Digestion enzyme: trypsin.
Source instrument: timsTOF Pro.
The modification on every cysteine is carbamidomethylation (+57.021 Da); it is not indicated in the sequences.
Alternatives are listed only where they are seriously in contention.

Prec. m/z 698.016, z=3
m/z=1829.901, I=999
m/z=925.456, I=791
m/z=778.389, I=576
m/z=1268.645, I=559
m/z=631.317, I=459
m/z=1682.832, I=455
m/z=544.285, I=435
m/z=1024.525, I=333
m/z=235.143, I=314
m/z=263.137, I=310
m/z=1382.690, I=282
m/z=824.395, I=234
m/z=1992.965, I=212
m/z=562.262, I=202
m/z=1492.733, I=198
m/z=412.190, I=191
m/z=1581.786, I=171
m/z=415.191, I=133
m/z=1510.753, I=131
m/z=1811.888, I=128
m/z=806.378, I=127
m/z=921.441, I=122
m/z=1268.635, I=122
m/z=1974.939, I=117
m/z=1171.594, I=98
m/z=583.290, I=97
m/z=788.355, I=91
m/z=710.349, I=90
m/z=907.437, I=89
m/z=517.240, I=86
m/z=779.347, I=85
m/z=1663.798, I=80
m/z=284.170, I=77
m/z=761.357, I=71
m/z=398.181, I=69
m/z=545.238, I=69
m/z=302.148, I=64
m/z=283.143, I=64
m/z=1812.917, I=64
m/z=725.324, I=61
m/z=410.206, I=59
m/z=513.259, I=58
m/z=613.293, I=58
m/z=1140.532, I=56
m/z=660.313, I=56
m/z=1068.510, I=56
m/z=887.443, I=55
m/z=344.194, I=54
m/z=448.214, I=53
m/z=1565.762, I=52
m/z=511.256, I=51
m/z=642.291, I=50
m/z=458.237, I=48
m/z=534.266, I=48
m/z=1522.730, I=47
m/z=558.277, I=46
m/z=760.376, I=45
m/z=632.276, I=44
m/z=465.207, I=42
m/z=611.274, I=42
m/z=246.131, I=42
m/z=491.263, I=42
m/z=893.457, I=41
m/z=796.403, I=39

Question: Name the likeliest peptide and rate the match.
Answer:
* VYFTAQNPFVFFSPYHK [99%]

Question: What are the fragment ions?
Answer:
m/z 235.143: a2
m/z 263.137: b2
m/z 284.170: y2
m/z 344.194: int(PFV)
m/z 398.181: int(PYH)
m/z 410.206: b3
m/z 412.190: int(YFT)
m/z 415.191: int(TAQN)
m/z 458.237: int(NPFV)
m/z 491.263: int(PFVF)
m/z 511.256: b4
m/z 544.285: y4
m/z 631.317: y5
m/z 710.349: b6
m/z 760.376: y6-H2O
m/z 761.357: y6-NH3
m/z 778.389: y6
m/z 796.403: a7
m/z 806.378: b7-H2O
m/z 824.395: b7
m/z 893.457: a8
m/z 907.437: y7-H2O
m/z 921.441: b8
m/z 925.456: y7
m/z 1024.525: y8
m/z 1068.510: b9
m/z 1171.594: y9
m/z 1268.645: y10
m/z 1382.690: y11
m/z 1492.733: y12-H2O
m/z 1510.753: y12
m/z 1581.786: y13
m/z 1682.832: y14
m/z 1811.888: y15-H2O
m/z 1829.901: y15
m/z 1974.939: y16-H2O
m/z 1992.965: y16

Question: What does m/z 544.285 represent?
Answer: The ion y4 accounts for m/z 544.285: the last 4 residues (PYHK), charge 1+.

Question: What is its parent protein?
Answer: TonB-linked outer membrane protein, SusC/RagA family (SAMN05444388_11739, A0A1M5VFT2), residues 968 to 984.